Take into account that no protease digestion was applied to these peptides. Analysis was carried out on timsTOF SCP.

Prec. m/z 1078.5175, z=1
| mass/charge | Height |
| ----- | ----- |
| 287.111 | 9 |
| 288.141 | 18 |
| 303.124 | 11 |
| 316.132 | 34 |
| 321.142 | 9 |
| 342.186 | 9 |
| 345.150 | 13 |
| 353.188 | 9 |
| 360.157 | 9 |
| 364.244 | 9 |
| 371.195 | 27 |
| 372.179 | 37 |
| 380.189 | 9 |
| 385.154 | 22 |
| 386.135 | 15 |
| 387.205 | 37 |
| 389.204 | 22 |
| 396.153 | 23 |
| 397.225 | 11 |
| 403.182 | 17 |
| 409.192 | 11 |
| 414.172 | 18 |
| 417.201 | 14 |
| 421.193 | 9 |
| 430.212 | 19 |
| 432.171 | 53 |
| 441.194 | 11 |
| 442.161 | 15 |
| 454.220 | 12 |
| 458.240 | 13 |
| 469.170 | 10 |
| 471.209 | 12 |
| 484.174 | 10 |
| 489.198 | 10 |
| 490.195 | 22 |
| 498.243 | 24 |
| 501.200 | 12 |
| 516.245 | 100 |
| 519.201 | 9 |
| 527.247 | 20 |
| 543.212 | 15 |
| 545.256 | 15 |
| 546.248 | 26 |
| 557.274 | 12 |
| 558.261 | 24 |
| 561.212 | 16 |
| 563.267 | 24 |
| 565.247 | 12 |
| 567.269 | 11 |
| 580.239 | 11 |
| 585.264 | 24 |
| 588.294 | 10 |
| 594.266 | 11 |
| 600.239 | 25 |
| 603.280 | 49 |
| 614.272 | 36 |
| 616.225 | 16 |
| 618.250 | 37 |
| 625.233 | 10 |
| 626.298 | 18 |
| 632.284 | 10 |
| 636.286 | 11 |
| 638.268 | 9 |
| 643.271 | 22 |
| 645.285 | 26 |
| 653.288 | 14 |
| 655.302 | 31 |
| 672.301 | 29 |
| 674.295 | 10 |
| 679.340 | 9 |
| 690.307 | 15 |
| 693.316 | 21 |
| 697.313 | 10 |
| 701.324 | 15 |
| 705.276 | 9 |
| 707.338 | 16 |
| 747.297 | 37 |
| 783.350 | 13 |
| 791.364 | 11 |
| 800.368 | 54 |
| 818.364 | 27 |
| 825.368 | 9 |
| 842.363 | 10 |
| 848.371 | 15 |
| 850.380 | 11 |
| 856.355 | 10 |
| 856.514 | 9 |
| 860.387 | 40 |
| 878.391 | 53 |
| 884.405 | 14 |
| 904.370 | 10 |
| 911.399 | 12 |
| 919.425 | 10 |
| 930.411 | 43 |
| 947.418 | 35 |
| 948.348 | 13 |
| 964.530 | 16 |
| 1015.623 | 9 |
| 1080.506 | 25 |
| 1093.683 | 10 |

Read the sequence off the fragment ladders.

The precursor at m/z 1078.5175 with charge 1+ has a neutral mass of 1077.510 Da.

y series from the C-terminal end, starting value H2O + H+ (19.018):
y? 389.204: +370.186 = residues not identified by this step
y? 563.267: +174.063 = a gap (could be A + C, or S + S, in either order)
y? 878.391: +315.124 = a gap (could be E + W, in either order)
From the last y ion to the whole peptide (MH+): 200.13 = a gap (could be L/I + S, or T + V, in either order)

Series: b; read from: N-terminus; start: a proton (1.007):
b? 387.205: +386.198 = residues not identified by this step
b? 516.245: +129.040 = E
b? 603.280: +87.035 = S
b? 690.307: +87.027 = S
b? 818.364: +128.057 = Q
b? 947.418: +129.054 = E
Step from the last b ion to MH+ less water: 113.09 = L/I

b 387.205 plus y 878.391 differs from the neutral mass plus two protons by 186.07 = W

What the steps support is {200.13}WESSQEL; they leave the rest open. Any L could be I.

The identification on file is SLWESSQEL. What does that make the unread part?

The gap of 200.13 is SL, calculated 200.116.
The whole peptide comes to 1077.498 Da, against 1077.510 measured.

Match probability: 99%
Explained peaks: 389.20 = y3 | 563.27 = y5 | 878.39 = y7 | 387.21 = b3 | 516.25 = b4 | 603.28 = b5 | 690.31 = b6 | 818.36 = b7 | 947.42 = b8 | 371.20 = y3-H2O | 545.26 = y5-H2O | 546.25 = y5-NH3 | 674.30 = y6-H2O | 860.39 = y7-H2O | 498.24 = b4-H2O | 585.26 = b5-H2O | 672.30 = b6-H2O | 800.37 = b7-H2O | 919.43 = a8 | 432.17 = int ESSQ | 490.20 = int WESS